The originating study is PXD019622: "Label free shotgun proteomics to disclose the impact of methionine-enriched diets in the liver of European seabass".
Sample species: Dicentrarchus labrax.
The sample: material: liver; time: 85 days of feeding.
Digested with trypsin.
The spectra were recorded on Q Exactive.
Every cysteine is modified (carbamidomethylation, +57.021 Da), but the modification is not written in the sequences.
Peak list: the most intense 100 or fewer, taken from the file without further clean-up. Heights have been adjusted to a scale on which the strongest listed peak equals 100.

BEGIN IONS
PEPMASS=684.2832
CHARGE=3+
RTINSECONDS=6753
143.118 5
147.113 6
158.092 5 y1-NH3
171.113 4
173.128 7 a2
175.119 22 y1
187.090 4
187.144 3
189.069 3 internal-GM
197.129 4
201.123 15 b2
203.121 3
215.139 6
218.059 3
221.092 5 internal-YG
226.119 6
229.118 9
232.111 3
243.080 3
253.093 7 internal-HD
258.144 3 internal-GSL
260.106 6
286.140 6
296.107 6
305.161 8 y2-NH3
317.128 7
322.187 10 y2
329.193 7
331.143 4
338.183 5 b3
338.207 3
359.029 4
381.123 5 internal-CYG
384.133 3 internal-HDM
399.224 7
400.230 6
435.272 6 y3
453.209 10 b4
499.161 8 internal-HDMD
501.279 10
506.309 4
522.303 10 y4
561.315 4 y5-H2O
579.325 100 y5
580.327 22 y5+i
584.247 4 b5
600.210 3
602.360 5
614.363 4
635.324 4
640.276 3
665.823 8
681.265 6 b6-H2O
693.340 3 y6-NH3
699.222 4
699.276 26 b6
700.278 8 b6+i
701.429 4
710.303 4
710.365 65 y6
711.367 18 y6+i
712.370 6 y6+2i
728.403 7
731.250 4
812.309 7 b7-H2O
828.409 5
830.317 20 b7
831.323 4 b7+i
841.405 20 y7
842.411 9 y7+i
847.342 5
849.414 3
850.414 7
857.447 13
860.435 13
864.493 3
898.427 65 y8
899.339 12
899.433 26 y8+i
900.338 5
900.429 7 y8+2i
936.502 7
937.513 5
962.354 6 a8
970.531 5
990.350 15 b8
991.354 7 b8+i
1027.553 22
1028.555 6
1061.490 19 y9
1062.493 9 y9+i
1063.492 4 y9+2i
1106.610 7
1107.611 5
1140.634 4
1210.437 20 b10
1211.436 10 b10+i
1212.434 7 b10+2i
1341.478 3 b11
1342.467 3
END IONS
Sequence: VTHDMDMCYGMMGSLFR
Confidence in the match: secure
Elemental formula: C85H131N23O26S5
Error: +1.9 ppm
Intensity explained: 68%
Bonds covered: 15 of 16
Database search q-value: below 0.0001
Another precursor seems to contribute: DLIGIENLTAPGR [z=2] - b2 229.118, y3 329.193, b4 399.224, y4 400.230, y5 501.279, y6 614.363, y7 728.403, y8 857.447, y9 970.531, y10 1027.553, y11 1140.634